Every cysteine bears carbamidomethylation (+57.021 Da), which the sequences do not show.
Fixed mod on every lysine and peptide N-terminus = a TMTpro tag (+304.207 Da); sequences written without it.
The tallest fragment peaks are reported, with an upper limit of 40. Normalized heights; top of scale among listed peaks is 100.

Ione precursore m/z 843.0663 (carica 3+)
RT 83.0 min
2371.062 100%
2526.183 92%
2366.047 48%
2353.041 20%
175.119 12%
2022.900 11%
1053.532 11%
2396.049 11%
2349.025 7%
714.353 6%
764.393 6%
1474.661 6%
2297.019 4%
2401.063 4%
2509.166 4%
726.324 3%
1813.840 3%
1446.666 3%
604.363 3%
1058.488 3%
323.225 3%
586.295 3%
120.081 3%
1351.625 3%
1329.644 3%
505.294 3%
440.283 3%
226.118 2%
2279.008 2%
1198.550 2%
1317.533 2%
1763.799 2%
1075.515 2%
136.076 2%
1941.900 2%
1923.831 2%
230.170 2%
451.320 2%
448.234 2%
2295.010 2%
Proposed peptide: AEVCPWEFEPLEQPNAER + a sodium ion in place of a proton (+21.982 Da) (site open), probability 40%
Neutral mass: 2526.177 Da
Matched peaks: 175.119 y1, 586.295 y5, 714.353 y6, 1053.532 y9, 1329.644 y11, 1763.799 y14, 1923.831 y15, 2022.900 y16, 505.294 b2, 604.363 b3, 764.393 b4, 1198.550 b7, 1474.661 b9, 1813.840 b12, 1941.900 b13, 1446.666 a9, 120.081 immonium F

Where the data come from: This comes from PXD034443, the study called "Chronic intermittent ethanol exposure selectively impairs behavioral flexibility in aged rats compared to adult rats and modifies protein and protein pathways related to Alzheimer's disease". Sample source (organism): Rattus norvegicus. The sample: material: hippocampus; time: young adult (8 weeks old at start); tmt mix: ethanol gavage and water gavage rats; fraction: 14. Enzymatic digestion was performed using trypsin. The experiment used Q Exactive HF as its mass spectrometer.